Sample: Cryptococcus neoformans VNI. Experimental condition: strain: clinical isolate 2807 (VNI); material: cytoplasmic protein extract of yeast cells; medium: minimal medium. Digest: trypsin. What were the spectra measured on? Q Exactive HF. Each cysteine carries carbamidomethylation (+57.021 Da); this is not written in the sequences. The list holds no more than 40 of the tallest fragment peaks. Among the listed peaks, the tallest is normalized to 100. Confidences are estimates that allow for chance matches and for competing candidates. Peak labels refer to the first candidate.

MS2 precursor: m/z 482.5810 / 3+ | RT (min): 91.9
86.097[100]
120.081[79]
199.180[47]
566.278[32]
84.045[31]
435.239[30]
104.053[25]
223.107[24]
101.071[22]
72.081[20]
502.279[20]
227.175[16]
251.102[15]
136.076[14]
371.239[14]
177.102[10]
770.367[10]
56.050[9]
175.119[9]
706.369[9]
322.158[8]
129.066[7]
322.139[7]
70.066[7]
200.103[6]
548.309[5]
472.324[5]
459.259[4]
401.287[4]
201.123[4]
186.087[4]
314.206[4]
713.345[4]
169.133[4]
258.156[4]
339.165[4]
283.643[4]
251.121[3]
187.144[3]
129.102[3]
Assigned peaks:
175.119: y1
322.158: y2
435.239: y3
566.278: y4
283.643: y4++
713.345: y5
770.367: y6
227.175: b2
314.206: b3
548.309: b5
258.156: y2-CH4SO
371.239: y3-CH4SO
502.279: y4-CH4SO
706.369: y6-CH4SO
459.259: b4-H2O
199.180: a2
186.087: int QG
200.103: int AQ
201.123: int IS
223.107: int SY-CO
251.102: int SY
322.139: int SYA
84.045: Q-NH3 immonium
86.097: L/I immonium
101.071: Q immonium
104.053: M immonium
120.081: F immonium
136.076: Y immonium
Assignment: IISYAQGFMLM(ox)R
Certainty: almost certain
Runners-up: -
Modified residues: oxidation on M11
Molecular formula: C65H104N16O17S2
Calculated mass: 1444.7207 Da
Error: +0.3 ppm
Share of listed intensity explained: 87%
Cleavages seen: 9 of 11
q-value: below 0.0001
Species: Cryptococcus neoformans
Neutral mass: 1444.721 Da